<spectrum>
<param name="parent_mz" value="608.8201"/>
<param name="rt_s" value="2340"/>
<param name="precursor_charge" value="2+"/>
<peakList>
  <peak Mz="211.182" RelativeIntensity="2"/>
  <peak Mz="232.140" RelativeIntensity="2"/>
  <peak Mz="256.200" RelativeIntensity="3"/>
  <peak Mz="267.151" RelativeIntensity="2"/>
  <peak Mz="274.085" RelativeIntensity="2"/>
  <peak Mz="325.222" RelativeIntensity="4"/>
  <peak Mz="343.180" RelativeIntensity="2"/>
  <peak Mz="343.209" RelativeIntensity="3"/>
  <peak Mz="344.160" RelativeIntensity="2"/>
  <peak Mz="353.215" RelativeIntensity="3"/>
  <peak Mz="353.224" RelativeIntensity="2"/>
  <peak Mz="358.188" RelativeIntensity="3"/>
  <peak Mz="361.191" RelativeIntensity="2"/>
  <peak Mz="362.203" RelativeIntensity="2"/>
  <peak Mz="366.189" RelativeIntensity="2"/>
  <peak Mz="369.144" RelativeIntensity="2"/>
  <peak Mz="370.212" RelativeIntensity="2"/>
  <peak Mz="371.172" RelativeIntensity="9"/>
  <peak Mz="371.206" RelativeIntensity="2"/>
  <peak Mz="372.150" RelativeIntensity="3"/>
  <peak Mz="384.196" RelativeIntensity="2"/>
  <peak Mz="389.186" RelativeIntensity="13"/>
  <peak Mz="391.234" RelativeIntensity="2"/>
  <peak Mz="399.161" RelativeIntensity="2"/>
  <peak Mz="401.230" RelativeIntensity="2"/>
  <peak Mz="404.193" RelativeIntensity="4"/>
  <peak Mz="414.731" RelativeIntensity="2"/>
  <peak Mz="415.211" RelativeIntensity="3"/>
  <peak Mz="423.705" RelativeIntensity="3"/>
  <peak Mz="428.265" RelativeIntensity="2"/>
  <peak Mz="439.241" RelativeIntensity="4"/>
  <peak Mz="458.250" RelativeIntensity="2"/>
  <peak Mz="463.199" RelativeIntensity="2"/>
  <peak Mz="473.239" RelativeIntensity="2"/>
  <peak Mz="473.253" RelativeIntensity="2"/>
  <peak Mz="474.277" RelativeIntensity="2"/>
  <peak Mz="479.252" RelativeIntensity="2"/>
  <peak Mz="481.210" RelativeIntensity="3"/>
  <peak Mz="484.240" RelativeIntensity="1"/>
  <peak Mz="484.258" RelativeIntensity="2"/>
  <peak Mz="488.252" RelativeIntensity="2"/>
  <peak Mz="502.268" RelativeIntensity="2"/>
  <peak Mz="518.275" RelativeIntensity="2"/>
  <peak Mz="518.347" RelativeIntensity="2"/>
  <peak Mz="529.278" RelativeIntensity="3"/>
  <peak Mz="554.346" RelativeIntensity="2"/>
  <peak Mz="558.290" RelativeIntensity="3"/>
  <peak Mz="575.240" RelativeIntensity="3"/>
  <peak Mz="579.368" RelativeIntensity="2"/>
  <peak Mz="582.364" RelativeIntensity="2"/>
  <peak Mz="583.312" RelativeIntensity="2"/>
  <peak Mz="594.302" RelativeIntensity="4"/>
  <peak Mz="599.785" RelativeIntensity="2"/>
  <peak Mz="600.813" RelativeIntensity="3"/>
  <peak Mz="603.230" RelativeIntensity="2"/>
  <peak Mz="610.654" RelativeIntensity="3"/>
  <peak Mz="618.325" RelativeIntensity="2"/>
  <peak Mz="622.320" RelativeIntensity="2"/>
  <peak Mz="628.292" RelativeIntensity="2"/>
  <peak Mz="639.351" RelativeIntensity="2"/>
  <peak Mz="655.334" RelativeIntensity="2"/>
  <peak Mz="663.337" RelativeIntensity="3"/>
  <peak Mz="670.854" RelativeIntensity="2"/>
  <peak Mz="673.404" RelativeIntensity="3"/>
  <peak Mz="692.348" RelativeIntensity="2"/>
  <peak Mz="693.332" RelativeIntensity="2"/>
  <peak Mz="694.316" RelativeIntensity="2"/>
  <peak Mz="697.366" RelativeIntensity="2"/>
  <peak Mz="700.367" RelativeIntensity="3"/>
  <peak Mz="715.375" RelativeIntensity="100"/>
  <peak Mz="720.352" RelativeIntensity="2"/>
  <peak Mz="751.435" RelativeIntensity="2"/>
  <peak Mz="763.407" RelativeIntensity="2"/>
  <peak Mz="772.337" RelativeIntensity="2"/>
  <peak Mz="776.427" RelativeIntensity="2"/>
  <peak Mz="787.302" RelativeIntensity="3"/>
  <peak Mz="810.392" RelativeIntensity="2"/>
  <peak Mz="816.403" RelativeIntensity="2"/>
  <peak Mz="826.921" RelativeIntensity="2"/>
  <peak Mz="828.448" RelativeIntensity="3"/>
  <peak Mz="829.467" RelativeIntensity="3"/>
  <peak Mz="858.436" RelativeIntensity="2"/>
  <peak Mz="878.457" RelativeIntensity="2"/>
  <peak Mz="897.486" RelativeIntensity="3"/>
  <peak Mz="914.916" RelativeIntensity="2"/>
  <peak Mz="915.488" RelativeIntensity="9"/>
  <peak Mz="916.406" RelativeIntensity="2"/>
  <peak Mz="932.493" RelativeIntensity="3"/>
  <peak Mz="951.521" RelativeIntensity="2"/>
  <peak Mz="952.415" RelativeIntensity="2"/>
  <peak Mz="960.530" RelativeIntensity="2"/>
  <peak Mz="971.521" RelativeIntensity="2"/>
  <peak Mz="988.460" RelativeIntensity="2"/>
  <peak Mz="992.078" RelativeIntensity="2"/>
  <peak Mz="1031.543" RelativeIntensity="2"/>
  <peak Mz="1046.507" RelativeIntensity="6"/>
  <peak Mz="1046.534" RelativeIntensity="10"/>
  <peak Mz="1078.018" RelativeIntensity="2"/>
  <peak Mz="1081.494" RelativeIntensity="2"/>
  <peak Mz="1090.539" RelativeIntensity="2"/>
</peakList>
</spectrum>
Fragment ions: 232.140 is y2 +GR | 404.193 is y4 +GD | 618.325 is y6 +TL | 715.375 is y7 +P | 358.188 is y7++ | 828.448 is y8 +L | 414.731 is y8++ | 915.488 is y9 +S | 458.250 is y9++ | 1046.534 is y10 +M | 389.186 is b4 | 502.268 is b5 +L | 700.367 is b7 +PT | 697.366 is y7-H2O | 897.486 is y9-H2O | 371.172 is b4-H2O | 484.258 is b5-H2O | 361.191 is a4 | 474.277 is a5 | 484.240 is int PTLGD
Putative peptide: GIMSLPTLGDGR, secure
PTMs: none | Mass error: -2.1 ppm | Intensity explained: 49% | Bonds covered: 8 of 11 | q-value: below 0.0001 | Protein: D-xylonate dehydratase (xylD, Q9A9Z2) | Residues: 481-492 | Measured neutral mass: 1215.626 Da

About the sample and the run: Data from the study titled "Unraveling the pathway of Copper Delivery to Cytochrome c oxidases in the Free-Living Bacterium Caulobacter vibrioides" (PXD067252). Species sampled: Caulobacter vibrioides NA1000. Cleaved with trypsin. Recorded on timsTOF Pro.